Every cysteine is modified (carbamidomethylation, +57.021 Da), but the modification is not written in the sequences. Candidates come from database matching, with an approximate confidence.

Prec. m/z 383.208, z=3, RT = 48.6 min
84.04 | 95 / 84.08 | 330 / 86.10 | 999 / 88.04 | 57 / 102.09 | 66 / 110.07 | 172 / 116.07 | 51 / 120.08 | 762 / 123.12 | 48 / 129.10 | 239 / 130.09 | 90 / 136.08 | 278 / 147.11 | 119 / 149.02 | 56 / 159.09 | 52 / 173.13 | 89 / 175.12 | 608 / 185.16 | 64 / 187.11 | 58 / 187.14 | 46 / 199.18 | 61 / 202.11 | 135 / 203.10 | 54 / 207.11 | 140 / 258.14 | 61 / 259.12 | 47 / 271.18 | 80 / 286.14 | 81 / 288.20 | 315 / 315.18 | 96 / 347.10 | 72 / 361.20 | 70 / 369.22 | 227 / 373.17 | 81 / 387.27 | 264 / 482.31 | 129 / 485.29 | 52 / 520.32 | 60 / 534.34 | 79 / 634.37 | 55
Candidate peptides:
#1 DKEPGSFVIR (prob. 0.99)
Modified residues: none
Monoisotopic mass: 1146.6033 Da
Share of listed intensity explained: 58%
Backbone bonds with an ion: 5 of 9
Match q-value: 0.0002
Precursor neutral mass: 1146.602 Da
Order taken from the database: D1-E3, P4-S6
Peak annotations:
- 86.10: L/I immonium
- 120.08: F immonium
- 175.12: y1
- 84.08: K-NH3 immonium
- 288.20: y2
- 387.27: y3
- 84.04: E-H2O immonium
- 373.17: b3
- 271.18: y2-NH3
- 534.34: y4
- 258.14: KE internal
- 88.04: a1

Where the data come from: Sample from Schistosoma mansoni. Sample details: material: male posterior third (back end); time: adult, 45 days after mouse infection; sex: male. Protease: trypsin.